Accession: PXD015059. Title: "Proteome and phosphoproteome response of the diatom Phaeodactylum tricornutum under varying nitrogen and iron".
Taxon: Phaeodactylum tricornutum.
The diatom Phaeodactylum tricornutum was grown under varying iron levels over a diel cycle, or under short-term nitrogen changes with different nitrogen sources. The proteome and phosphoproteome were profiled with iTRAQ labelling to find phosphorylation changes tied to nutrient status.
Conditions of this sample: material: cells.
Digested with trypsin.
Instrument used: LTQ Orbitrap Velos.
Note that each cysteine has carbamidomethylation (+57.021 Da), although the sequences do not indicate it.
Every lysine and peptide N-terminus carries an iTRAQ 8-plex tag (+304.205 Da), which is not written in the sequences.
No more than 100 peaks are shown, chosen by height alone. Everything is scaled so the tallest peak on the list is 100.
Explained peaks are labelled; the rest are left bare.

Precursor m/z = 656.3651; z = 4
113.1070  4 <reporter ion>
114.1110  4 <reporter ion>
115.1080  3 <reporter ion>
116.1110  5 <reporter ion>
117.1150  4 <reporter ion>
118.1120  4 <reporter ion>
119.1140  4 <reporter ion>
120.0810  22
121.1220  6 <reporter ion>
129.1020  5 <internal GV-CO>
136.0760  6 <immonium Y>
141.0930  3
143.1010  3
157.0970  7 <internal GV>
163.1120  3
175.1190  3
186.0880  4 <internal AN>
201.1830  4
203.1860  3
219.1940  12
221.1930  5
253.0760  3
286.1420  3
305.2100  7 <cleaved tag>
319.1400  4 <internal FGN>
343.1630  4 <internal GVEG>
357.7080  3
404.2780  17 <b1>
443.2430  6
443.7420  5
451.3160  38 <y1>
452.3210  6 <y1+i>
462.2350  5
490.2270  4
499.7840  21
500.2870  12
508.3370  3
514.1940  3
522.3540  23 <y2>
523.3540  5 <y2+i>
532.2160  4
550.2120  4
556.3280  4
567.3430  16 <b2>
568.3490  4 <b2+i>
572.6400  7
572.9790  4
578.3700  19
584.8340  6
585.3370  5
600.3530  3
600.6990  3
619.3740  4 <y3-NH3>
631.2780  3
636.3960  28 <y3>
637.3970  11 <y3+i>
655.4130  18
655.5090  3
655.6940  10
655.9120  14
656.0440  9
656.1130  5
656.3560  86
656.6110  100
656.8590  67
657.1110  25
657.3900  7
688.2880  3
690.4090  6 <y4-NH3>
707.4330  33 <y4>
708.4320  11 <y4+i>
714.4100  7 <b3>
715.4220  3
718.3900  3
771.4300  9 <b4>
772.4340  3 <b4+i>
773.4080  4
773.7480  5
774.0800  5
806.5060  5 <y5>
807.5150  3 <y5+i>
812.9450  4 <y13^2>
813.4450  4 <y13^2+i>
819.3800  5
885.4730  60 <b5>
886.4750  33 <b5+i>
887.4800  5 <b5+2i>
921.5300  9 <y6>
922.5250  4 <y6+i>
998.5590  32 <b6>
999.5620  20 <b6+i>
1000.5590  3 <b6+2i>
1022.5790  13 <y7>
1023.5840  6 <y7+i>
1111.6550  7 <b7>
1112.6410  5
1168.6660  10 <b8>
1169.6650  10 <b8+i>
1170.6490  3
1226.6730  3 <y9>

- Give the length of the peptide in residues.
  A total of 19 residues.

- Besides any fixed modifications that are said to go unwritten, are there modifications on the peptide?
  No modifications to list.

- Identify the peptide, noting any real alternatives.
  1. VYFGNILGVEGFTDVANAK	0.99

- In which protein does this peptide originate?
  Uncharacterized protein (PTTT1_LOCUS765, A0A8J9WZ54), residues 172 to 190.

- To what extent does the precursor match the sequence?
  The m/z calculates to 656.3651, so the error is -0.1 ppm.